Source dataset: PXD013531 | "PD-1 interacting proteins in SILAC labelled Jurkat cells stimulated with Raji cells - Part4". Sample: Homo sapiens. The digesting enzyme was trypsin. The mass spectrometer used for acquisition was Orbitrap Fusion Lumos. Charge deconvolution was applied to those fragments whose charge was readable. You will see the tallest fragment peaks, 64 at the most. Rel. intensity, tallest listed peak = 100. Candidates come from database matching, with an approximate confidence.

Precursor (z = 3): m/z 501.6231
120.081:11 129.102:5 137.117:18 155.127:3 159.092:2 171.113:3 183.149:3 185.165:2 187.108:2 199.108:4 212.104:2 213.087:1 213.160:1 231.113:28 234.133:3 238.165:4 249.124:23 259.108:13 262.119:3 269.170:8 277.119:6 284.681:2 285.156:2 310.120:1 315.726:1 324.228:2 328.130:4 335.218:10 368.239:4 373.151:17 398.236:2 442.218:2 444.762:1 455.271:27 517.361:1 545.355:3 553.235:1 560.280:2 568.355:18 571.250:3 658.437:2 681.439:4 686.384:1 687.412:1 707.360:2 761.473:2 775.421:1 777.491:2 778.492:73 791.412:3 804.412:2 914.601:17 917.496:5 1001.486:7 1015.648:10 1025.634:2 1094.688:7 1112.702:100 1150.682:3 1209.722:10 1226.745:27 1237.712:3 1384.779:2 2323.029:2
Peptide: EFNPTK(+8)PLLSVNK(+8)
Conf.: secure
Other candidates: none close
Chemical formula: C56[13C]12H111N13[15N]4O20 | Calculated mass: 1501.8475 Da | Mass error: -0.0 ppm | Share of listed intensity explained: 83% | Backbone bonds with an ion: 12 of 12 | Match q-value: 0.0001 | Protein match: Ataxin-2-like protein (ATXN2L, Q8WWM7) | Organism: Homo sapiens | Order not fixed by the main ion series: none
Assigned peaks:
- 120.08: imm F
- 137.12: y1-H2O
- 155.13: y1
- 171.11: internal-PT-CO
- 187.11: internal-SV
- 199.11: internal-PT
- 212.10: internal-NP
- 238.17: internal-TK(+8)
- 249.12: a2
- 259.11: b2-H2O
- 262.12: internal-FN
- 269.17: y2
- 277.12: b2
- 284.68: y5 2+
- 324.23: internal-PLL
- 335.22: internal-PTK(+8)
- 368.24: y3
- 373.15: b3-H2O
- 455.27: y4
- 545.36: internal-PTK(+8)PL
- 568.36: y5
- 571.25: b5-H2O
- 658.44: internal-PTK(+8)PLL
- 681.44: y6
- 687.41: y12 2+
- 707.36: b6-H2O
- 761.47: y7-NH3
- 778.49: y7
- 804.41: b7-H2O
- 914.60: y8
- 917.50: b8-H2O
- 1015.65: y9
- 1094.69: y10-H2O
- 1112.70: y10
- 1209.72: y11-NH3
- 1226.75: y11